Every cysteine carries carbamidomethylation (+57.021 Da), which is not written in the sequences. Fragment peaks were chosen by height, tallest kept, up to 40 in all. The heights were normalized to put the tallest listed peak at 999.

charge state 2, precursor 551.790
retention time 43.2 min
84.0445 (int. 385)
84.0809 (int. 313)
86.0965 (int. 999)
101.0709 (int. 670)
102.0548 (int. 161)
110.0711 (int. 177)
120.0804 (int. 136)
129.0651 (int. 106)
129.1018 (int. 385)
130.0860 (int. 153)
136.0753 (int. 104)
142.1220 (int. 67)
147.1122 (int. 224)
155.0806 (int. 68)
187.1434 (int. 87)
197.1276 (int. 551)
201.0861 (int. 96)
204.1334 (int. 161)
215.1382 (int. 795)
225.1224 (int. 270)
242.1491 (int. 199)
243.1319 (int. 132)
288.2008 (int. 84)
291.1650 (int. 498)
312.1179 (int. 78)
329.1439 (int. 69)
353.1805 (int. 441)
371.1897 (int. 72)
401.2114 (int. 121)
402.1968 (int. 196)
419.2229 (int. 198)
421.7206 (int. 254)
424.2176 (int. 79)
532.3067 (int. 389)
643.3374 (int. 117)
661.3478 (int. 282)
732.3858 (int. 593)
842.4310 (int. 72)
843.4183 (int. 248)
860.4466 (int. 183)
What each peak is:
y1 +K: 147.1122
y2 +G: 204.1334
y3 +S: 291.1650
y4 +Q: 419.2229
y5 +L: 532.3067
y6 +E: 661.3478
y7 +A: 732.3858
y8 +Q: 860.4466
b2 +EL: 243.1319
b3 +Q: 371.1897
y1-H2O: 129.1018
y1-NH3: 130.0860
y4-H2O: 401.2114
y4-NH3: 402.1968
y6-H2O: 643.3374
y8-H2O: 842.4310
y8-NH3: 843.4183
y8-H2O++: 421.7206
b2-H2O: 225.1224
b3-H2O: 353.1805
b4-H2O: 424.2176
a1: 102.0548
a2: 215.1382
int(AE): 201.0861
int(LQ): 242.1491
int(QAE): 329.1439
Imm-E-H2O: 84.0445
Imm-K-NH3: 84.0809
Imm-L/I: 86.0965
Imm-Q: 101.0709
Putative IDs:
1. ELQAELQSGK - 99%
Modifications: none; Formula: C46H79N13O18; Theoretical neutral mass: 1101.5666 Da; Cleavages seen: 8 of 9; Measured neutral mass: 1101.565 Da; Order not shown by the fragments: E1-L2

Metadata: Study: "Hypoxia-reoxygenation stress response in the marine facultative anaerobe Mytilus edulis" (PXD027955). In terms of species, the sample is from Mytilus edulis. The digestion used trypsin. Spectra from Q Exactive.